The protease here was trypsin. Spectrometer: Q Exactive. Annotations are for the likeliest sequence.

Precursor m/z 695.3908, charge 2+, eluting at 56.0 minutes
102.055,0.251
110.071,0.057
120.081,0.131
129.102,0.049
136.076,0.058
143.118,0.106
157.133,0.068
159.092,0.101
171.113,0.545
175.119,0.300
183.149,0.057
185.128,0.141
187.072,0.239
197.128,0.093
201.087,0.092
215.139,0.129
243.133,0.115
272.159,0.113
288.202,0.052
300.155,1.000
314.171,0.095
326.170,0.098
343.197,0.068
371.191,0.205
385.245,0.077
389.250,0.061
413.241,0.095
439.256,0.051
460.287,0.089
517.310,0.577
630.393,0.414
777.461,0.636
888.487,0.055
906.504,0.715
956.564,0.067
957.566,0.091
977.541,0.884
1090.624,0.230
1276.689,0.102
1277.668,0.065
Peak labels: immonium E (102.055), immonium F (120.081), a2 (143.118), internal LA-CO (157.133), b2 (171.113), y1 (175.119), internal LA (185.128), internal GE (187.072), internal TL-H2O (197.128), internal AE (201.087), internal TL (215.139), internal EL (243.133), a3 (272.159), y2 (288.202), b3 (300.155), internal ELA (314.171), internal LGAT (343.197), internal GELA (371.191), a4 (385.245), y3 (389.250), b4 (413.241), y4 (460.287), y5 (517.310), y6 (630.393), y7 (777.461), y8-H2O (888.487), y8 (906.504), y9 (977.541), y10 (1090.624), y12 (1276.689)
Rank 1: LGELAEFLGATLR - firm
Molecular formula: C63H104N16O19
Precursor error: +0.5 ppm
Matched intensity: 92%
Bonds covered: 12 of 12
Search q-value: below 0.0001
Observed mass: 1388.767 Da
Order not shown by the fragments: none